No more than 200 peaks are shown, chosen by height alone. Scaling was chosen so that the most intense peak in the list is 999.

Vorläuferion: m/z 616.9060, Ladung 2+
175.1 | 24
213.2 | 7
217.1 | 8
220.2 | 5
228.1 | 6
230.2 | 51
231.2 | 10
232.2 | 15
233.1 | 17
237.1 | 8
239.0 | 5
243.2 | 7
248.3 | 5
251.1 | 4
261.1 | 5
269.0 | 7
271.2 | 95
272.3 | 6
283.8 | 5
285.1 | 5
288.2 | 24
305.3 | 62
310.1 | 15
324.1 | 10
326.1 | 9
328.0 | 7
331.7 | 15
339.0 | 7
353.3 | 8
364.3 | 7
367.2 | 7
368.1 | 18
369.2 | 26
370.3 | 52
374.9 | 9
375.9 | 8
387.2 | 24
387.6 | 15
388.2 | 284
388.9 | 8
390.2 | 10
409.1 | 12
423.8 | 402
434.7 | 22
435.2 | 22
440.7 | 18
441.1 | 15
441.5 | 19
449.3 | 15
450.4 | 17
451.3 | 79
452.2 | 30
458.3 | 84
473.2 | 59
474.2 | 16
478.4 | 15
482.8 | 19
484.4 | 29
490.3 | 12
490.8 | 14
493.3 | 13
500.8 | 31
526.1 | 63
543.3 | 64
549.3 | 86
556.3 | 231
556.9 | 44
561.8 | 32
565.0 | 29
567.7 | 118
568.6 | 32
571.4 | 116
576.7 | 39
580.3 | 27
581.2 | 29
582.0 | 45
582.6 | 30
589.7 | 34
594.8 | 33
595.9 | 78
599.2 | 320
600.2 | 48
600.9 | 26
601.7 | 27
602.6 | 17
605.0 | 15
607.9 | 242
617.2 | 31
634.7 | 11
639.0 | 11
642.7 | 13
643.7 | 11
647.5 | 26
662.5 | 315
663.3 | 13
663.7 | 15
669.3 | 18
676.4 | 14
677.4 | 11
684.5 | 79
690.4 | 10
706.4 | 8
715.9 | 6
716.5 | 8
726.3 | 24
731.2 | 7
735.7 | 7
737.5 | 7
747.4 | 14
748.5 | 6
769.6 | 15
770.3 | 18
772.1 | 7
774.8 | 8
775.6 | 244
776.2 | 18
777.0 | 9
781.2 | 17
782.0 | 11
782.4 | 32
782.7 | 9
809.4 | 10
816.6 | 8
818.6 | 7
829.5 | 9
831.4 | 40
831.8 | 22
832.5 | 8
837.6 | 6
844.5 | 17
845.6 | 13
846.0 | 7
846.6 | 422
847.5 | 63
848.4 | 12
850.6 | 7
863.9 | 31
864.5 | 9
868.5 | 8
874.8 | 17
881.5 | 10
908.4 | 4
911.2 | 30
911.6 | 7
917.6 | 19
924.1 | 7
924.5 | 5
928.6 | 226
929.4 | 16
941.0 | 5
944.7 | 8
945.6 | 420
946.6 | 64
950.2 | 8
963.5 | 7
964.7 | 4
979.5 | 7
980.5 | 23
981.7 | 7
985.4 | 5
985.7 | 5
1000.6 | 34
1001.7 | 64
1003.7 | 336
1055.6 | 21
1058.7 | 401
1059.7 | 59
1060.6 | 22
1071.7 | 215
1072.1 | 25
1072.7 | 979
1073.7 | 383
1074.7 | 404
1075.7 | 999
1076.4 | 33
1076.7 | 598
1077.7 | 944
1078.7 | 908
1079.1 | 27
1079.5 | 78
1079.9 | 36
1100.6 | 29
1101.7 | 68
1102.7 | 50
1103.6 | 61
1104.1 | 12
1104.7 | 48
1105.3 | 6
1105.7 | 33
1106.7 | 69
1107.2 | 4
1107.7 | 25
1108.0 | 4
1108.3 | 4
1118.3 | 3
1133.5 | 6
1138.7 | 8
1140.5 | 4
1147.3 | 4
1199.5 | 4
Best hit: (tmtpro)-PFLLAVLR (near certain, 99%)
Elemental formula: C54[13C]7H102N12[15N]2O12; Calculated monoisotopic mass: 1231.7977 Da; Precursor error: -0.2 ppm; Cleavages seen: 6 of 7; From protein: Putative calcium binding protein (KY5_3550c, A0A291QAI0); Protein positions: 102-109; Species: Streptomyces formicae
Interpreted peaks:
175.1: y1
271.2: y2-17
288.2: y2
370.3: y3-17
458.3: y4
549.3: b2
571.4: y5
607.9: p-18^2+
662.5: b3
663.3: b3 M+1
684.5: y6
775.6: b4
846.6: b5
847.5: b5 M+1
928.6: b6-17
945.6: b6
946.6: b6 M+1
1058.7: b7
1059.7: b7 M+1

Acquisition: Material from Streptomyces formicae was analysed. Experimental condition: material: whole-cell biomass; medium: SFM agar; time: 5 days growth. The peptides come from proteins digested with trypsin. Fragment spectra were generated by CID and measured on Orbitrap Eclipse. MS2 resolution: low (0.5 m/z tolerance).